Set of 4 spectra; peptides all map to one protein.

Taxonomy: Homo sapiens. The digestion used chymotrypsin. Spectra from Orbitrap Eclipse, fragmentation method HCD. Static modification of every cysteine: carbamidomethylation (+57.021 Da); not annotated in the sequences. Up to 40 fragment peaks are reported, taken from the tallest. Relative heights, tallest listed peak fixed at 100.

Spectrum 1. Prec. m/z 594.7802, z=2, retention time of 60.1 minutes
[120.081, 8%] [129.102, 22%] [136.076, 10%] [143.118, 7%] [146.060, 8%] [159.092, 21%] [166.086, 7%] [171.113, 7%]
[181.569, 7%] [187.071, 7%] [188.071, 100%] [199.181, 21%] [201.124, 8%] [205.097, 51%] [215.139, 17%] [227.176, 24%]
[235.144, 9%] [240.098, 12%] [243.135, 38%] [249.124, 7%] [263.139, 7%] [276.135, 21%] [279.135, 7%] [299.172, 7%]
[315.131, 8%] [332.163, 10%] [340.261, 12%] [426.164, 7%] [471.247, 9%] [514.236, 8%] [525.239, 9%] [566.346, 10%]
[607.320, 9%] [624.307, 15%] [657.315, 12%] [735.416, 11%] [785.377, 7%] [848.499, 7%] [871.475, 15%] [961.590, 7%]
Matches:
1. IEVEGEQQAW (almost certain, 99%)
Assigned peaks: 159.092 imm W, 205.097 y1, 215.139 a2, 243.135 b2, 276.135 y2, 315.131 int(GEQ), 471.247 b4, 657.315 b6, 785.377 b7

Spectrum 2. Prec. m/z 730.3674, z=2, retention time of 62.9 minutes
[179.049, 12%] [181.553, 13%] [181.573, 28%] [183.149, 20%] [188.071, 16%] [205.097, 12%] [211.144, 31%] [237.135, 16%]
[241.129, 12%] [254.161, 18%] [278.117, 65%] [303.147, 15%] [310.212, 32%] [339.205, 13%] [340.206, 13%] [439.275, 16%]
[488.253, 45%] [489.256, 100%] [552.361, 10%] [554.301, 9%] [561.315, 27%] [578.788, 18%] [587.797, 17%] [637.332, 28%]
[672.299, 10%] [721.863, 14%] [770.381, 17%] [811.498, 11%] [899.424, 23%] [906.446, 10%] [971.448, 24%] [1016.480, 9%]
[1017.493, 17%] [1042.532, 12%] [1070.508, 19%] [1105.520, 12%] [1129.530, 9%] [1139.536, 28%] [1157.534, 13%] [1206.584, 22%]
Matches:
1. PRTAQSEETRVW (almost certain, 99%)
Assigned peaks: 205.097 y1, 237.135 b2-NH3, 254.161 b2, 554.301 b5, 561.315 y4, 578.788 b10 2+, 721.863 precursor-NH3 2+, 770.381 b7, 899.424 b8, 906.446 y7, 1016.480 y8-H2O, 1105.520 y9, 1139.536 b10-NH3, 1206.584 y10

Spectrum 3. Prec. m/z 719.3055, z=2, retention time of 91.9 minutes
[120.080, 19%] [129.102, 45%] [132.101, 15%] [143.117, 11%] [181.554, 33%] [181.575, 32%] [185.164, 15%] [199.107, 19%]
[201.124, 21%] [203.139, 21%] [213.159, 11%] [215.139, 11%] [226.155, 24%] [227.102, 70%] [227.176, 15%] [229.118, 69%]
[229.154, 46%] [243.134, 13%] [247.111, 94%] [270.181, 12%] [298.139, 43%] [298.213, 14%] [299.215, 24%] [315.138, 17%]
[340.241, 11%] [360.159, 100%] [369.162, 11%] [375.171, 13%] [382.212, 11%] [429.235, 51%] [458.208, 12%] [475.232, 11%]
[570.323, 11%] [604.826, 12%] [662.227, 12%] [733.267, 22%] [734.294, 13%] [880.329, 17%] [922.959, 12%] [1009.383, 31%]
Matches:
1. CDPGMTAFEPEAL (almost certain, 99%)
Assigned peaks: 120.080 imm F, 132.101 y1, 203.139 y2, 429.235 y4, 662.227 b6, 733.267 b7, 880.329 b8, 1009.383 b9

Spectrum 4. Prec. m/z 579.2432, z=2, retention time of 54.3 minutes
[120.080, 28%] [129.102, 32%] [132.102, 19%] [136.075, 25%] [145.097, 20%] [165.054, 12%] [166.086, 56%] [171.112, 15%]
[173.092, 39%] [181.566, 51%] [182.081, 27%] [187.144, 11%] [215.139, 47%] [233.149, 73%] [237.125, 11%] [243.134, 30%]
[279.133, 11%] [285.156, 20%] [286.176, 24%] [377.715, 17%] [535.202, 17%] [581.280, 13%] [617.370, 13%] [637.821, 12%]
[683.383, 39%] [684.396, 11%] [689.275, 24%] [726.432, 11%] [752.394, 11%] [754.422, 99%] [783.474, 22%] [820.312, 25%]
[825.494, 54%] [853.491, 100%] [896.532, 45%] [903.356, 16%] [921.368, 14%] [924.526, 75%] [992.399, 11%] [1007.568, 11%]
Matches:
1. KMCDPGMTAF (almost certain, 99%)
Assigned peaks: 120.080 imm F, 166.086 y1, 237.125 y2, 535.202 b4, 689.275 b6, 820.312 b7, 903.356 b8-H2O, 921.368 b8, 992.399 b9

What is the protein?
Calcium/calmodulin-dependent protein kinase type II subunit alpha (CAMK2A, Q9UQM7).

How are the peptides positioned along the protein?
IEVEGEQQAW (161-170), KMCDPGMTAF (371-380), CDPGMTAFEPEAL (373-385), PRTAQSEETRVW (444-455).

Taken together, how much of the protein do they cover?
The covered part amounts to 37 of 478 residues (8%).